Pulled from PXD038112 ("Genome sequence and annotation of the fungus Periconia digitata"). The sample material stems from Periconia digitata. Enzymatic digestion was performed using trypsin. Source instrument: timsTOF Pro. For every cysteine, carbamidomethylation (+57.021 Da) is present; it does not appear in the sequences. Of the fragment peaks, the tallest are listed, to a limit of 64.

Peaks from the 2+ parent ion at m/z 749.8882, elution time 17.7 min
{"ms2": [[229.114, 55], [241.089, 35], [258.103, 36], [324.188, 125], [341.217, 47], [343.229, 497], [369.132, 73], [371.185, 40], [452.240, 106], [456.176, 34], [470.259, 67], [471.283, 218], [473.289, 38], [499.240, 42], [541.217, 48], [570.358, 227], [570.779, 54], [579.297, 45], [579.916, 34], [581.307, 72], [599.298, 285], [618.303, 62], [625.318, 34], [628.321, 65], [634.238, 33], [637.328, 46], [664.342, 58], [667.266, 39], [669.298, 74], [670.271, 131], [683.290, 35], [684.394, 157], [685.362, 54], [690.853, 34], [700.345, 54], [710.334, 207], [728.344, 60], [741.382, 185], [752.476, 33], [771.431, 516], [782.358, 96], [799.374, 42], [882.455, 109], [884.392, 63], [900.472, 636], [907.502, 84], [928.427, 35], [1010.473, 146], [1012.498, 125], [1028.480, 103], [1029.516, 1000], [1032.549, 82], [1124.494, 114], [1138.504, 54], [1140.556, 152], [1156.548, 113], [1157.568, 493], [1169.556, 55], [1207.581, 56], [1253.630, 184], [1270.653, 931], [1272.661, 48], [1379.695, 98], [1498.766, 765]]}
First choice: EVLQEESNVQPVK, probability 99%
PTMs: none
Elemental formula: C64H107N17O24
Share of listed intensity explained: 80%
Cleavages seen: 10 of 12
Protein: Serine/threonine-protein phosphatase (PDIGIT_LOCUS1888, A0A9W4XEF6)
Protein positions: 56-68
Taxon: Periconia digitata
Precursor neutral mass: 1497.762 Da
Order not fixed by the main ion series: P11-K13
Peak identities: 229.11 (b_2); 324.19 (b_3-H2O); 341.22 (internal VLQ); 343.23 (y_3); 452.24 (b_4-H2O); 470.26 (b_4); 471.28 (y_4); 570.36 (y_5); 570.78 (y_10-NH3(2+)); 579.30 (y_10(2+)); 599.30 (b_5); 684.39 (y_6); 685.36 (y_12(2+)); 700.35 (a_6); 710.33 (b_6-H2O); 728.34 (b_6); 741.38 (prec-NH3(2+)); 771.43 (y_7); 882.46 (y_8-H2O); 900.47 (y_8); 1010.47 (b_9-H2O); 1012.50 (y_9-NH3); 1028.48 (b_9); 1029.52 (y_9); 1140.56 (y_10-NH3); 1156.55 (b_10); 1157.57 (y_10); 1253.63 (y_11-NH3); 1270.65 (y_11); 1498.77 (prec)